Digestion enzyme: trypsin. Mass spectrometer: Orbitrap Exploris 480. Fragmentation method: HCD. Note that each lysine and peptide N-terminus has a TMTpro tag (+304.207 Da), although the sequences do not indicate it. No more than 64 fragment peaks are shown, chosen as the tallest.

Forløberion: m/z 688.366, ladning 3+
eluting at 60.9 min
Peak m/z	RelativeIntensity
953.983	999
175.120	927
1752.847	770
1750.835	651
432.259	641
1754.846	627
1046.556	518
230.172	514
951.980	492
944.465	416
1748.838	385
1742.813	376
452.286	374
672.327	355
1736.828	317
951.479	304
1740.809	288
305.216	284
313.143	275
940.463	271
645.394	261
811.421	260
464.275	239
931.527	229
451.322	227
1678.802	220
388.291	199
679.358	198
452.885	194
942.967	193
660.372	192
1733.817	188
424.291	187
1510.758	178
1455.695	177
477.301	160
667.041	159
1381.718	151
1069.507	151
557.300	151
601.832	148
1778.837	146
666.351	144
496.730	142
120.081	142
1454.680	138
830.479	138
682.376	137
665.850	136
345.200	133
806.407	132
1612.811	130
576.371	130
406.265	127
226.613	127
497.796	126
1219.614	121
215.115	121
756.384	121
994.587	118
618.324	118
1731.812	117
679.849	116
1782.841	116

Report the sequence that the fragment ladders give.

Charge 3+ and m/z 688.366 put the neutral mass of the precursor at 2062.076 Da.

Starting from water plus a proton (19.018), the y series reads from the C-terminus:
y1 175.120: +156.102 = R
y(n) 994.587: +819.467 = an unresolved gap
y(n) 1381.718: +387.131 = an unresolved gap
y(n) 1510.758: +129.040 = E
From the last y ion up to MH+: 552.33 = a mass that would fit F + T, after taking off the terminal +304.21

We read the b series from the N-terminus, starting from a proton (1.007):
b1 452.286: +451.279 = F with the terminal +304.21
b3 682.376: +230.090 = a mass that would fit E + T, or M + V
b4 811.421: +129.045 = E
b5 940.463: +129.042 = E
b6 1069.507: +129.044 = E

The complement of y 1510.758 lies 101.05 from b 452.286: T

That gives FTEEEE<gap 819.467>R; these steps do not settle the rest.

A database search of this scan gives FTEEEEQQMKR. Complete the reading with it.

The gap of 819.467 is QQMK(+304.21), calculated 819.460.
The whole peptide comes to 2062.065 Da, against 2062.076 measured.

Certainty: 0.99
Peak labels: 120.081 immonium F, 175.120 y1+, 305.216 tag ion, 424.291 a1+, 452.286 b1+, 497.796 y5++, 618.324 y7-NH3++, 682.376 b3+, 806.407 y10++, 811.421 b4+, 940.463 b5+, 994.587 y5+, 1069.507 b6+, 1381.718 y8+, 1510.758 y9+